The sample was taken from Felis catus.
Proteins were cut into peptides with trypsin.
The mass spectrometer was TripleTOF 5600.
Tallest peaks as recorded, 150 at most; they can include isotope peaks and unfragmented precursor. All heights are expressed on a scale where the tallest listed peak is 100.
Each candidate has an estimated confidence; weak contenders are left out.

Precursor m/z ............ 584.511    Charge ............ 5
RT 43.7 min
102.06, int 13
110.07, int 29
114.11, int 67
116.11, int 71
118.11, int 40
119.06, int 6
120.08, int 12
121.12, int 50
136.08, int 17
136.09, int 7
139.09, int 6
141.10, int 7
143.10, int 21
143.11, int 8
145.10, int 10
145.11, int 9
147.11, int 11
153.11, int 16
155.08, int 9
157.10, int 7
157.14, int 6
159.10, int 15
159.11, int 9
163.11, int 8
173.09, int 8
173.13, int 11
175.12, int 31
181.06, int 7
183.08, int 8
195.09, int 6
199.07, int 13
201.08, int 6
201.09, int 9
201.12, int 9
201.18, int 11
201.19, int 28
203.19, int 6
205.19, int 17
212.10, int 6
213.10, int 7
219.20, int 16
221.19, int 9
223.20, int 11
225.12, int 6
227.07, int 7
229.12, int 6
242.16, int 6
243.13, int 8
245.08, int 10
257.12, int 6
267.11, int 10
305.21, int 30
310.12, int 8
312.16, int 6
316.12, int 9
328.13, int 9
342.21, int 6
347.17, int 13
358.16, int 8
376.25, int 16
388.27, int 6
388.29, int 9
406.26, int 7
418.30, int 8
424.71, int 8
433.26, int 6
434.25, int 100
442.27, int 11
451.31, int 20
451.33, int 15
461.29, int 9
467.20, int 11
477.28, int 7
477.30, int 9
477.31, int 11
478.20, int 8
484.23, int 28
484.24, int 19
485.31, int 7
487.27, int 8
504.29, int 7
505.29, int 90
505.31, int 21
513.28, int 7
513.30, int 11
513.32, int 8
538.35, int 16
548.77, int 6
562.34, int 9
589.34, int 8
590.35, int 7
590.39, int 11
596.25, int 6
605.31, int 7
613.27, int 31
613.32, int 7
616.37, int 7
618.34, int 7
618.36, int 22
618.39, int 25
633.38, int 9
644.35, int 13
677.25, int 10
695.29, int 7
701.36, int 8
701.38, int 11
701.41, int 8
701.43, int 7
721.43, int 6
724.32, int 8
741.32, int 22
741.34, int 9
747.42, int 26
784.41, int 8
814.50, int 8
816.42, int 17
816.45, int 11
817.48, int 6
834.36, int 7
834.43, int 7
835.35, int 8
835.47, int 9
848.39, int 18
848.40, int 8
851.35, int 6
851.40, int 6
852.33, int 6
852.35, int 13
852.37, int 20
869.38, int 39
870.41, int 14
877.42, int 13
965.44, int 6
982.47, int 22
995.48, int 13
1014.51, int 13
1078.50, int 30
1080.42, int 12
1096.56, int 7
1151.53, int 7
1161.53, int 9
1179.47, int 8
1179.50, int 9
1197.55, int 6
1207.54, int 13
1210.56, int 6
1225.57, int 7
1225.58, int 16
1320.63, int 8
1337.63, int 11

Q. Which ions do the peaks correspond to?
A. 175.12 (y1 +R) | 347.17 (y3 +GD) | 484.23 (y4 +H) | 613.27 (y5 +E) | 741.32 (y6 +Q) | 869.38 (y7 +Q) | 982.47 (y8 +I) | 1210.56 (y10 +DL) | 434.25 (b1 +[+304.2054]-E) | 505.29 (b2 +A) | 618.39 (b3 +L) | 747.42 (b4 +E) | 834.43 (b5 +S) | 467.20 (y4-NH3) | 852.35 (y7-NH3) | 965.44 (y8-NH3) | 487.27 (b2-H2O) | 816.45 (b5-H2O) | 406.26 (a1) | 477.30 (a2) | 358.16 (int. EDL) | 110.07 (Imm-H) | 305.21 (whole tag) | 114.11 (reporter ion) | 116.11 (reporter ion) | 118.11 (reporter ion) | 121.12 (reporter ion)

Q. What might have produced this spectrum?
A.
1. [+304.2054]-EALESLK[+304.2054]EAEDLIQQEHGDR - firm, 99%

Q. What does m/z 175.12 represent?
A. The signal at m/z 175.12 corresponds to y1, namely the last residue (R), charge 1+.

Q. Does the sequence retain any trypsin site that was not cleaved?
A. 1 missed, following K7.

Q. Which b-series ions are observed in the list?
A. b1, b2, b3, b4 and b5.

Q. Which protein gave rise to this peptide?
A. Interferon induced protein with tetratricopeptide repeats 1 (IFIT1, A0ABI7WC01), residues 84 to 103.